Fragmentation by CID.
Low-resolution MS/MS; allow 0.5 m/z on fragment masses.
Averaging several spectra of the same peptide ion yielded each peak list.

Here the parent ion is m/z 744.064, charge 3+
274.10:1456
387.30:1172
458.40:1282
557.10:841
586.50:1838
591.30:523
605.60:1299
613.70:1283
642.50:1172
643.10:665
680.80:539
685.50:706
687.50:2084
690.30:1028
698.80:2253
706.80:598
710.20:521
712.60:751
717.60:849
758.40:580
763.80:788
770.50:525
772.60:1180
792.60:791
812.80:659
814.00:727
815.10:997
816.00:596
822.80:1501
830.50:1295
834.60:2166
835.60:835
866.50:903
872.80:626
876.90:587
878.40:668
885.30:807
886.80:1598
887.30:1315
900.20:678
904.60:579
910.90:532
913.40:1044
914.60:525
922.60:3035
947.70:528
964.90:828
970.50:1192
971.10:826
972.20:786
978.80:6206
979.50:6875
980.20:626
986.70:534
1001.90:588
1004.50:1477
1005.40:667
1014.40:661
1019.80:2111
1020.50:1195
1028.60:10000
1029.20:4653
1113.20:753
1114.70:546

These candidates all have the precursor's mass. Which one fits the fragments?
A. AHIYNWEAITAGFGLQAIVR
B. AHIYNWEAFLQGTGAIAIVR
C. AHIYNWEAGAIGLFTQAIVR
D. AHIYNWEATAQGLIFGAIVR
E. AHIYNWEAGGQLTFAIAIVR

Answer: C
Matches among the b and y ions: 11 for A, 12 for B, 21 for C, 10 for D and 11 for E.

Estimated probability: 99%
Peak identities:
387.30: y3
458.40: y4
586.50: y5
687.50: y6
834.60: y7
947.70: y8
642.50: b12++
698.80: b13++
772.60: b14++
887.30: b16++
922.60: b17++
979.50: b18++
1028.60: b19++
986.70: y9-H2O
814.00: b15-H2O++
1019.80: b19-H2O++
835.60: y7 iso1